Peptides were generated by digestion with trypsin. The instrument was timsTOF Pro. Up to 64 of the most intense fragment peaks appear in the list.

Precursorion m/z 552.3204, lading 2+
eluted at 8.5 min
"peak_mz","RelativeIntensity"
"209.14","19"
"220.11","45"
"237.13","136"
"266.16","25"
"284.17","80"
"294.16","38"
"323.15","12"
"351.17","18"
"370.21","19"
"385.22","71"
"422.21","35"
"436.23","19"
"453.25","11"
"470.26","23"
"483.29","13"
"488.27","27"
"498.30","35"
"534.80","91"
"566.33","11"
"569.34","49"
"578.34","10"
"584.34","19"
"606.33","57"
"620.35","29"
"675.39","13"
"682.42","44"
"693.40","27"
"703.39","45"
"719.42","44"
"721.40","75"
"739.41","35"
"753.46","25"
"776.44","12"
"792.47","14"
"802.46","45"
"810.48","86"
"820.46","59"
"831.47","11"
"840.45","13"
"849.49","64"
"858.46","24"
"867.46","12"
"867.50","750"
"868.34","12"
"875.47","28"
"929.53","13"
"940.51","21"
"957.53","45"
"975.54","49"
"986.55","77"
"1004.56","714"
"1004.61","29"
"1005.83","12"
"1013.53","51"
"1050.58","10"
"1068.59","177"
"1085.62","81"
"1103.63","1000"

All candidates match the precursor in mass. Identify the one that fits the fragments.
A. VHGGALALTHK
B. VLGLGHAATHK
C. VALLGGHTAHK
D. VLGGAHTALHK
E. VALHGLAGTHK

Result: A, VHGGALALTHK.

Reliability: 99%
Peak assignments: a(2)+ at 209.14, b(2)+ at 237.13, a(3)+ at 266.16, y(2)+ at 284.17, b(3)+ at 294.16, internal HGGA at 323.15, b(4)+ at 351.17, y(3)+ at 385.22, b(5)+ at 422.21, b(10)-H2O++ at 470.26, y(4)+ at 498.30, y(5)+ at 569.34, a(7)+ at 578.34, b(7)+ at 606.33, y(6)+ at 682.42, b(8)+ at 719.42, y(7)+ at 753.46, y(8)-H2O+ at 792.47, b(9)-H2O+ at 802.46, y(8)+ at 810.48, b(9)+ at 820.46, y(9)-H2O+ at 849.49, y(9)+ at 867.50, a(10)+ at 929.53, b(10)+ at 957.53, y(10)-H2O+ at 986.55, y(10)+ at 1004.56, parent+ at 1103.63